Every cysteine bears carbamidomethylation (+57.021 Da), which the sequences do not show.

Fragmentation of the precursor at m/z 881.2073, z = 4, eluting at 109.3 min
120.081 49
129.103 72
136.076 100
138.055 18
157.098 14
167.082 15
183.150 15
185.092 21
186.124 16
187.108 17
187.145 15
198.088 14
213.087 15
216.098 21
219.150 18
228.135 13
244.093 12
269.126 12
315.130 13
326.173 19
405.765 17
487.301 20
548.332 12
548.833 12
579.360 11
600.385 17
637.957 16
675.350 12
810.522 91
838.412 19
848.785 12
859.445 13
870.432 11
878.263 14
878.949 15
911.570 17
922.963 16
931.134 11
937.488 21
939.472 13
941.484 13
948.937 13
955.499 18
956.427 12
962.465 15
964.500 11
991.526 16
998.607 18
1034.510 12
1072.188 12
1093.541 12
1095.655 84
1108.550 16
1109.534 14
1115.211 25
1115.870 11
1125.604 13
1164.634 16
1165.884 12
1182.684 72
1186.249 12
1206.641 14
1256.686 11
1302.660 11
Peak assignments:
| m/z | ion |
|---|---|
| 136.076 | Y immonium |
| 810.522 | y7 |
| 1095.655 | y10 |
| 129.103 | internal-VG-CO |
| 1182.684 | y11 |
| 120.081 | F immonium |
| 937.488 | b8 |
| 216.098 | internal-QS |
| 185.092 | internal-SP |
| 487.301 | y4 |
| 326.173 | b3-NH3 |
| 838.412 | b7 |
| 998.607 | y9 |
| 911.570 | y8 |
| 405.765 | y7 2+ |
| 600.385 | y5 |
| 187.108 | a2 |
| 1108.550 | b10 |
| 167.082 | internal-SP-H2O |
| 157.098 | internal-VG |
| 198.088 | internal-QS-H2O |
| 315.130 | internal-NEA |
| 228.135 | internal-IN |
| 548.833 | y10 2+ M+1 |
| 548.332 | y10 2+ |
| 244.093 | internal-NE |
| 675.350 | b6 |
Proposed peptides:
  DVKNAFYVGNYQQAINEAQSVSPSTPLIALQR (very likely, 90%)
Bond coverage: 11 of 31
Protein: Coatomer subunit epsilon (LOC113503389, A0A7E5WLW0)
Residues: 13-44
Taxon: Trichoplusia ni
Stretches of unproven order: D1-F6, G9-N10, Y11-V21, P26-L27, A29-R32

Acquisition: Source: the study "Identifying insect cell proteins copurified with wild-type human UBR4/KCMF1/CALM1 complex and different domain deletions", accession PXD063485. The material is from Trichoplusia ni. Sample details: strain: High Five cells; material: purified recombinant human UBR4/KCMF1/CALM1 complex with copurified insect proteins; extract: HisTrap affinity and size-exclusion purification. Peptides were generated by digestion with Asp-N. Spectra from Orbitrap Exploris 480, fragmentation method HCD.